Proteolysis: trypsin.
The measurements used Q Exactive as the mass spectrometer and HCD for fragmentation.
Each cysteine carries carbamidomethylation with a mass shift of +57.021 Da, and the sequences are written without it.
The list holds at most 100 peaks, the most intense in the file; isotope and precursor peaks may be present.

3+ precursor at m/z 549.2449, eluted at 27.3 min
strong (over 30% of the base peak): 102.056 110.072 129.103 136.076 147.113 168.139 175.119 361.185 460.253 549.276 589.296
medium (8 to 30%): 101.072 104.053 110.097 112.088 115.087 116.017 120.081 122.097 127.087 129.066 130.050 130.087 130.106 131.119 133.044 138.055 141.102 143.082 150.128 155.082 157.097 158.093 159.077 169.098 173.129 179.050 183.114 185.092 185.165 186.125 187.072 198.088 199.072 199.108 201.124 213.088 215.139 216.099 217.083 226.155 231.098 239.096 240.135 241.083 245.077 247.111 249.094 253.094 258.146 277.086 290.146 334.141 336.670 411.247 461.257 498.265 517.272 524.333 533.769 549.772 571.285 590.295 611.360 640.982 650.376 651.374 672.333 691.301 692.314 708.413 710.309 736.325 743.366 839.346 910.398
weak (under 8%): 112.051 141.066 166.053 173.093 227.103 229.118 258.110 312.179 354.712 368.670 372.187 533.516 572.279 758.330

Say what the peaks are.
175.12 → y1
290.15 → y2
361.19 → y3
460.25 → y4
589.30 → y5
736.33 → y6
368.67 → y6++
201.12 → b2
710.31 → b6
910.40 → b8
158.09 → y1-NH3
571.29 → y5-H2O
672.33 → y6-CH4SO
336.67 → y6-CH4SO++
743.37 → y7-CH4SO
183.11 → b2-H2O
173.13 → a2
101.07 → Imm-Q
102.06 → Imm-E
104.05 → Imm-M
110.07 → Imm-H
112.09 → Imm-R-NH3
461.26 → y4 iso1
590.30 → y5 iso1

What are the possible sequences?
VTHDQEEAM[Oxidation]EVADR (99%)